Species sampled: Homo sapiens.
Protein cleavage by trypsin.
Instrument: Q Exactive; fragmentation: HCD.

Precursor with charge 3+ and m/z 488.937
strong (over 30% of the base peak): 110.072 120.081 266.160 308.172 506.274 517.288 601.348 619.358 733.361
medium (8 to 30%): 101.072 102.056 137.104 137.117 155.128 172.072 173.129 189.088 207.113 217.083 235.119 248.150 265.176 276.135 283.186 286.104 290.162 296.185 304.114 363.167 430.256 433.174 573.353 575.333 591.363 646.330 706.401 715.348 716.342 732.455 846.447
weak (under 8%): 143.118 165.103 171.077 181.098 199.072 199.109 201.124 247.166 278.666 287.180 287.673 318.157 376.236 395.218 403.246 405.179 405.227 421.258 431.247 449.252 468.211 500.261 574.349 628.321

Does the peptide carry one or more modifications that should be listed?
Yes, it has a heavy SILAC label on K13.

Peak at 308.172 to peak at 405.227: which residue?
That is a gap of 97.055, so it matches proline (P) (residue mass 97.053).

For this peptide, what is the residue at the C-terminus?
That is lysine (K).

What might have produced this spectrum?
GIHPTIISESFQK(+8) (0.99)

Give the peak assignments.
101.072 -> Q immonium | 102.056 -> E immonium | 110.072 -> H immonium | 120.081 -> F immonium | 137.117 -> y(1)-H2O | 143.118 -> a(2) | 155.128 -> y(1) | 173.129 -> int. IS-CO | 181.098 -> int. PT-H2O | 189.088 -> int. SE-CO | 199.072 -> int. SE-H2O | 199.109 -> int. PT | 201.124 -> int. IS | 217.083 -> int. SE | 235.119 -> int. HP | 265.176 -> y(2)-H2O | 266.160 -> y(2)-NH3 | 276.135 -> int. FQ | 283.186 -> y(2) | 286.104 -> int. SES-H2O | 290.162 -> b(3)-H2O | 304.114 -> int. SES | 308.172 -> b(3) | 363.167 -> int. SFQ | 405.227 -> b(4) | 430.256 -> y(3) | 449.252 -> int. IHPT | 500.261 -> y(4)-NH3 | 506.274 -> b(5) | 517.288 -> y(4) | 591.363 -> a(6) | 601.348 -> b(6)-H2O | 619.358 -> b(6) | 628.321 -> y(5)-H2O | 646.330 -> y(5) | 715.348 -> y(6)-H2O | 716.342 -> y(6)-NH3 | 733.361 -> y(6) | 846.447 -> y(7)

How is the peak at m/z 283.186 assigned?
m/z 283.186 is identified as y(2), representing the last 2 residues (QK), charge 1+.

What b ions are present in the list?
b3, b4, b5 and b6.

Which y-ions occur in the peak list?
y1, y2, y3, y4, y5, y6 and y7.

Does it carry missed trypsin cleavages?
No, none.